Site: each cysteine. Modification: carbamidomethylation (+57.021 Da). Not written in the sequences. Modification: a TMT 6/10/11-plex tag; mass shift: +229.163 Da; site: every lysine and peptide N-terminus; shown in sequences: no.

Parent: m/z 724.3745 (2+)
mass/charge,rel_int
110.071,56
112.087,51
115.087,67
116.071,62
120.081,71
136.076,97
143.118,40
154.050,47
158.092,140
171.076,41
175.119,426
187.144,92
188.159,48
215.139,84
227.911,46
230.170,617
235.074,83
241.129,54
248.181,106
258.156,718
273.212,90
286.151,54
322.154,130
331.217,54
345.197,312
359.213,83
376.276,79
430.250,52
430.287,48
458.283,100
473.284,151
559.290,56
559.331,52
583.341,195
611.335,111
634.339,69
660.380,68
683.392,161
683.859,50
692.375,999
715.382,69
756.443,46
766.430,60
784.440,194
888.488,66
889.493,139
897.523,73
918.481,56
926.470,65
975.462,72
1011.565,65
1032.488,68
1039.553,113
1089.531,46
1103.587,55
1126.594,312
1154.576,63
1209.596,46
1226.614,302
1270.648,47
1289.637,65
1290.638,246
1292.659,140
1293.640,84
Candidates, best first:
#1 EAFGPEDGLQR | 99%
Elemental formula: C60[13C]4H99N16[15N]O21; Matched intensity: 23%; Backbone bonds with an ion: 6 of 10; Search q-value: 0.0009; From protein: Endonuclease 8-like 2 (NEIL2, Q969S2); Measured neutral mass: 1446.734 Da; Order not shown by the fragments: F3-G4, P5-D7, L9-Q10
Matched peaks: immonium R-NH3 at 112.087 | immonium F at 120.081 | y1-NH3 at 158.092 | y1 at 175.119 | cleaved tag at 230.170 | y2-NH3 at 286.151 | a1 at 331.217 | b1 at 359.213 | b2 at 430.250 | y4 at 473.284 | b4 at 634.339 | b7 at 975.462 | b8 at 1032.488 | y10 at 1089.531

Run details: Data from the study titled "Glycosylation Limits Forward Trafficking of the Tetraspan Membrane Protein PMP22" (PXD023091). The specimen is from Homo sapiens. The digesting enzyme was trypsin. The experiment used HCD for fragmentation.